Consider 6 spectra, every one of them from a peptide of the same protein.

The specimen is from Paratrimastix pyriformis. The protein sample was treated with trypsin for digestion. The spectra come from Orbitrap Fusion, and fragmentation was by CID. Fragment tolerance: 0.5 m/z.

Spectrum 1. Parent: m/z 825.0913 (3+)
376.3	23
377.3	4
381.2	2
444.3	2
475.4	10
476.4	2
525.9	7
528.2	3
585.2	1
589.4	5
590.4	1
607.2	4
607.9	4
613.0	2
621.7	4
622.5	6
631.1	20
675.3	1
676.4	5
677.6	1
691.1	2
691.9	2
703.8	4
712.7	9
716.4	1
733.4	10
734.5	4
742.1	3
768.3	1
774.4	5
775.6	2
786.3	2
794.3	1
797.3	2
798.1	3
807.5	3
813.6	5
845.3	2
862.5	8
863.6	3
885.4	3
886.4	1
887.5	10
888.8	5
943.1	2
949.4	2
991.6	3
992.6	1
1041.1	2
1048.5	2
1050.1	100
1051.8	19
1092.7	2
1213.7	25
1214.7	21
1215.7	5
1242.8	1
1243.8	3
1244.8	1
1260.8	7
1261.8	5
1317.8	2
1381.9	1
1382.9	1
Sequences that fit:
1. [+229.1629]-NESDVLYYPATEEGSNVK[+229.1629]	0.99
Peak assignments:
376.3,y1
475.4,y2
589.4,y3
676.4,y4
733.4,y5
862.5,y6
991.6,y7
1260.8,y10
631.1,y10(2+)
712.7,y11(2+)
675.3,b4
774.4,b5
887.5,b6
1213.7,b8
377.3,y1 M+1
476.4,y2 M+1
590.4,y3 M+1
677.6,y4 M+1
734.5,y5 M+1
863.6,y6 M+1
992.6,y7 M+1
1214.7,b8 M+1
1261.8,y10 M+1

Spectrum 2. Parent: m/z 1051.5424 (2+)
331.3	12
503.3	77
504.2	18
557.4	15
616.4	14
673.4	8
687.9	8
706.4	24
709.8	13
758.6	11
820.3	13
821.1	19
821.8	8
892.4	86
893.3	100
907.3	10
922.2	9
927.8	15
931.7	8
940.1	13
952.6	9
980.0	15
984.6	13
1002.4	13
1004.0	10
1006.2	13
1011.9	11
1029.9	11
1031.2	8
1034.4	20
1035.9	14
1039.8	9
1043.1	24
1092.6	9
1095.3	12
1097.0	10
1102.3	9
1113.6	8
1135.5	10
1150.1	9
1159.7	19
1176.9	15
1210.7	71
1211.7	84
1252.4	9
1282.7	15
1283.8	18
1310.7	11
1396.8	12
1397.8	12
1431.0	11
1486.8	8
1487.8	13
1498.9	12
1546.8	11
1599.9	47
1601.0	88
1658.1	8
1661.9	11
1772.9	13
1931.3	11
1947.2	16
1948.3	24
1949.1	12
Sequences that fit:
1. [+229.1629]-TGDLGFFQDGELFITGR	0.99
Peak assignments:
706.4,y6
892.4,y8
1135.5,y10
1282.7,y11
1486.8,y13
1599.9,y14
331.3,b1
503.3,b3
616.4,b4
673.4,b5
820.3,b6
1210.7,b9
1396.8,b11
504.2,b3 M+1
1397.8,b11 M+1

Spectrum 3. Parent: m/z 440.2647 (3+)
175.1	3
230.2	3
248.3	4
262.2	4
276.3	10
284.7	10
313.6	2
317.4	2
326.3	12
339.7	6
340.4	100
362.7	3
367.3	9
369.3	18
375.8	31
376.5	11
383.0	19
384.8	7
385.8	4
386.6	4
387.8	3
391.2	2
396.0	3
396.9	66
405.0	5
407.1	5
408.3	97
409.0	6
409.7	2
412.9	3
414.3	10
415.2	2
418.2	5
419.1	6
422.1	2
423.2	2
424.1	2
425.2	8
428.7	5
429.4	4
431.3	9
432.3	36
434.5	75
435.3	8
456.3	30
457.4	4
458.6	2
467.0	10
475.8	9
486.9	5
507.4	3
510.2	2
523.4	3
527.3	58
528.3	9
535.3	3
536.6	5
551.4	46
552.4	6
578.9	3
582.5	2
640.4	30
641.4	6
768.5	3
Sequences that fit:
1. [+229.1629]-AIHQLASPPR	0.99
Peak assignments:
175.1,y1
369.3,y3
456.3,y4
527.3,y5
640.4,y6
768.5,y7
384.8,y7(2+)
414.3,b2
551.4,b3
276.3,b3(2+)
396.9,b5(2+)
432.3,b6(2+)
475.8,b7(2+)
375.8,y7-H2O(2+)
467.0,b7-H2O(2+)
523.4,a3
340.4,b4(2+) or y9(3+)
434.5,precursor-H2O(3+)
415.2,b2 M+1
457.4,y4 M+1
528.3,y5 M+1
552.4,b3 M+1
641.4,y6 M+1

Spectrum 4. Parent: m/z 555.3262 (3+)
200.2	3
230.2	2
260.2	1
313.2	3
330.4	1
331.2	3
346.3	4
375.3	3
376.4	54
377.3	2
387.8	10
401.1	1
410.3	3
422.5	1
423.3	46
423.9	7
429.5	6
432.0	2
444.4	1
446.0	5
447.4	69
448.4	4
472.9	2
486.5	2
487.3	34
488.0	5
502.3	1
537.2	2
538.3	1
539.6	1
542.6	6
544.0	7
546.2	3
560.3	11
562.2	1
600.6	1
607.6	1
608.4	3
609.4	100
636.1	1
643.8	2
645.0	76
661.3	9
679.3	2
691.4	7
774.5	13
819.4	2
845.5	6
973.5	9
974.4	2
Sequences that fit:
1. [+229.1629]-AC[+57.0215]TVLAQMLAK[+229.1629]	0.99
Peak assignments:
376.4,y1
447.4,y2
560.3,y3
691.4,y4
346.3,y4(2+)
819.4,y5
410.3,y5(2+)
446.0,y6(2+)
661.3,b4
774.5,b5
387.8,b5(2+)
845.5,b6
423.3,b6(2+)
973.5,b7
487.3,b7(2+)
609.4,b9(2+)
645.0,b10(2+)
377.3,y1 M+1
448.4,y2 M+1
974.4,b7 M+1

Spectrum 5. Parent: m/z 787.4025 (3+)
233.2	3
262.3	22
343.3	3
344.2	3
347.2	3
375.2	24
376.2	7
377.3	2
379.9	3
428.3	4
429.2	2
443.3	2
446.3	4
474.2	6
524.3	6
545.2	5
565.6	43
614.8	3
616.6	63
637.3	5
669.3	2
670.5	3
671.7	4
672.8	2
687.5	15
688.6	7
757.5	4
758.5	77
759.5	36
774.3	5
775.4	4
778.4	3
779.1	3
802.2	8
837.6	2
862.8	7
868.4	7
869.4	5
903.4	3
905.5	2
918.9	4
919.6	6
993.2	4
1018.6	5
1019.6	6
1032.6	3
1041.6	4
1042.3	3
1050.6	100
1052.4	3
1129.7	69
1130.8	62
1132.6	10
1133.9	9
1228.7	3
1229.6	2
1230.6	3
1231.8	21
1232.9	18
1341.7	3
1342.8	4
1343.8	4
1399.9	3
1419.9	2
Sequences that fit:
1. [+229.1629]-AMLAAAPYNVPEEHIFDSR	0.99
Peak assignments:
262.3,y2
524.3,y4
637.3,y5
774.3,y6
903.4,y7
1032.6,y8
1129.7,y9
565.6,y9(2+)
1228.7,y10
614.8,y10(2+)
1342.8,y11
802.2,y13(2+)
545.2,b3
687.5,b5
758.5,b6
1018.6,b8
1132.6,b9
1231.8,b10
616.6,b10(2+)
688.6,b5 M+1
759.5,b6 M+1
1130.8,y9 M+1
1229.6,y10 M+1
1232.9,b10 M+1
1343.8,y11 M+1

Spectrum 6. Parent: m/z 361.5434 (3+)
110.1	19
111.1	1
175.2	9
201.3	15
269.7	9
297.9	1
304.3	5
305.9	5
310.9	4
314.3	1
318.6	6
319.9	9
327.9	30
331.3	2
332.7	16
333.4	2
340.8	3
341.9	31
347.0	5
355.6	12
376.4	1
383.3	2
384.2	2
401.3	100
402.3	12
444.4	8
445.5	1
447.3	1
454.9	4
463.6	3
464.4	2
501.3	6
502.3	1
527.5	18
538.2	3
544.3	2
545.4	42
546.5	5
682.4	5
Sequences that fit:
1. [+229.1629]-TLTHPER	0.99
Peak assignments:
175.2,y1
304.3,y2
401.3,y3
201.3,y3(2+)
538.2,y4
269.7,y4(2+)
331.3,b1
444.4,b2
545.4,b3
682.4,b4
341.9,b4(2+)
454.9,b6(2+)
383.3,y3-H2O
332.7,b4-H2O(2+)
355.6,precursor-H2O(3+)
110.1,immonium H
402.3,y3 M+1
445.5,b2 M+1
546.5,b3 M+1

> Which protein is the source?
6-deoxyerythronolide-B synthase EryA1 (PAPYR_2110, A0ABQ8UUU9).